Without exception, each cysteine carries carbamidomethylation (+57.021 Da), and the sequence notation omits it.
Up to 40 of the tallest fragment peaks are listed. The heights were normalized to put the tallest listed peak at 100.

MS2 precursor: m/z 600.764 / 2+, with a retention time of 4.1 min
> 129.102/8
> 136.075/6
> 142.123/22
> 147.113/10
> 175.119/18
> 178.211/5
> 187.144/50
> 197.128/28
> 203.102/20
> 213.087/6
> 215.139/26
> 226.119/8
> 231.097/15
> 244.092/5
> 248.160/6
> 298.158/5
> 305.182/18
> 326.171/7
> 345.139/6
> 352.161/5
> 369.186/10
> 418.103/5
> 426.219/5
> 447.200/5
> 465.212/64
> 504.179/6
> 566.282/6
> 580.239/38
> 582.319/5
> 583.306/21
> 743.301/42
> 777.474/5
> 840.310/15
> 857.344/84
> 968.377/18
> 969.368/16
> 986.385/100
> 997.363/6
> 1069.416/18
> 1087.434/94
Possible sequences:
  ITENYDCGTK (firm, 99%)
Modifications: only the fixed ones; Molecular formula: C49H77N13O20S; Theoretical neutral mass: 1199.5129 Da; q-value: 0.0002; Neutral mass: 1199.513 Da; Stretches of unproven order: none
Ions assigned: 986.385: y8 | 1087.434: y9 | 857.344: y7 | 465.212: y4 | 187.144: a2 | 743.301: y6 | 580.239: y5 | 197.128: b2-H2O | 215.139: b2 | 203.102: TE-CO internal | 1069.416: y9-H2O | 968.377: y8-H2O | 305.182: y3 | 969.368: y8-NH3 | 231.097: TE internal | 840.310: y7-NH3 | 147.113: y1 | 129.102: y1-H2O | 326.171: b3-H2O | 213.087: TE-H2O internal | 248.160: y2 | 136.075: imm Y | 345.139: TEN internal | 447.200: y4-H2O | 244.092: EN internal

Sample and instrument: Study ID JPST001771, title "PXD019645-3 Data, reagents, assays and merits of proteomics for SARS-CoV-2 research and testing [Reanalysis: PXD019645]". Experimental condition: material: cells. Cleavage enzyme: trypsin. Spectra from Orbitrap Fusion Lumos.